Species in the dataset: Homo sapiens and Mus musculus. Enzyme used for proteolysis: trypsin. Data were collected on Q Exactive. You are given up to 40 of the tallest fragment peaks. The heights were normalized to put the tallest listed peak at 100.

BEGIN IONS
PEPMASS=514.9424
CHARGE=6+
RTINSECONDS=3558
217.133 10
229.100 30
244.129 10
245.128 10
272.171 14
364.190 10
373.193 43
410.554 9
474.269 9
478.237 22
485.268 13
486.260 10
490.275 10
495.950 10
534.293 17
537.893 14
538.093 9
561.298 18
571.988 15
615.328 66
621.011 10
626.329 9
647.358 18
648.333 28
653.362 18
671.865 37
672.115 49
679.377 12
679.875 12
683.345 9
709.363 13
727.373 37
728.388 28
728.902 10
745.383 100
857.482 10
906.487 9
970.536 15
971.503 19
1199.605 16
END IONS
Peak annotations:
ion	m/z
y(2)	272.171
y(4)	474.269
y(5)	561.298
y(6)	648.333
y(7)	745.383
y(7)²⁺	373.193
y(12)²⁺	615.328
y(12)³⁺	410.554
y(13)²⁺	679.377
y(14)³⁺	495.950
y(15)³⁺	534.293
y(16)²⁺	857.482
y(16)³⁺	571.988
y(17)³⁺	621.011
y(18)³⁺	653.362
y(27)⁶⁺	486.260
y(7)-H2O	727.373
y(7)-H2O²⁺	364.190
y(18)-H2O²⁺	970.536
int PF-CO	217.133
int PM	229.100
int DK	244.129
int PF	245.128
int PTSAK	485.268
int PSRPST	626.329
y(13)²⁺ isotope	679.875
Candidates, best first:
  ATPMPSRPSTTPFIDKKPTSAKPSSTTPR (prob. 90%)
PTMs: none
Chemical formula: C134H222N38O43S
Cleavages seen: 13 of 28
Source protein: Microtubule-associated protein 4 (MAP4, P27816)
Organism: Homo sapiens
Residues whose order the peaks leave open: A1-T2, P3-T11, P18-K22, P28-R29